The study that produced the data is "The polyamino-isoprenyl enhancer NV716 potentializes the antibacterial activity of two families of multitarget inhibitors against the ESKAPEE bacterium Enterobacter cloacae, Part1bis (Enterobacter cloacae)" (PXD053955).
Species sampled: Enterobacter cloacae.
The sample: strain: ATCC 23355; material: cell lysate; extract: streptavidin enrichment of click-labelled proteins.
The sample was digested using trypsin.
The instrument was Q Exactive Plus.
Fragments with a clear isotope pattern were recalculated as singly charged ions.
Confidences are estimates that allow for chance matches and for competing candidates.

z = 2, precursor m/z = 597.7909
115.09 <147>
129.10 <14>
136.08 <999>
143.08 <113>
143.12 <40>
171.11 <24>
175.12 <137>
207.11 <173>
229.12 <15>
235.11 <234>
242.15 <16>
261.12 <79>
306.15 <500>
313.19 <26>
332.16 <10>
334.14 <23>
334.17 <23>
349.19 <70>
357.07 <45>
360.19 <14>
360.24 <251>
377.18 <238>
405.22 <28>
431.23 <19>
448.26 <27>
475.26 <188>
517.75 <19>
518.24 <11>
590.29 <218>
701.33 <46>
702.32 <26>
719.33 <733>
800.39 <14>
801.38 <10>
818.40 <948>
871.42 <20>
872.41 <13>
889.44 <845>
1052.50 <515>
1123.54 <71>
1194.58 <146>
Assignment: AAYAVEDDGKR (confident, 99%)
PTMs: none
Calculated mass: 1193.5677 Da
Share of listed intensity explained: 96%
Backbone bonds with an ion: 9 of 10
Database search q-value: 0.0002
Measured neutral mass: 1193.567 Da
Explained peaks:
| m/z | ion |
|---|---|
| 175.12 | y1 |
| 360.24 | y3 |
| 475.26 | y4 |
| 590.29 | y5 |
| 719.33 | y6 |
| 818.40 | y7 |
| 889.44 | y8 |
| 1052.50 | y9 |
| 1123.54 | y10 |
| 143.08 | b2 |
| 306.15 | b3 |
| 377.18 | b4 |
| 701.33 | y6-18 |
| 800.39 | y7-18 |
| 801.38 | y7-17 |
| 871.42 | y8-18 |
| 872.41 | y8-17 |
| 517.75 | y9-18^2 |
| 518.24 | y9-17^2 |
| 702.32 | b7-18 |
| 115.09 | a2 |
| 349.19 | a4 |
| 1194.58 | parent |
| 143.12 | AV-28 internal |
| 171.11 | AV internal |
| 207.11 | AY-28 internal |
| 229.12 | VE internal |
| 235.11 | AY internal |
| 405.22 | AYAV internal |
| 136.08 | immonium Y |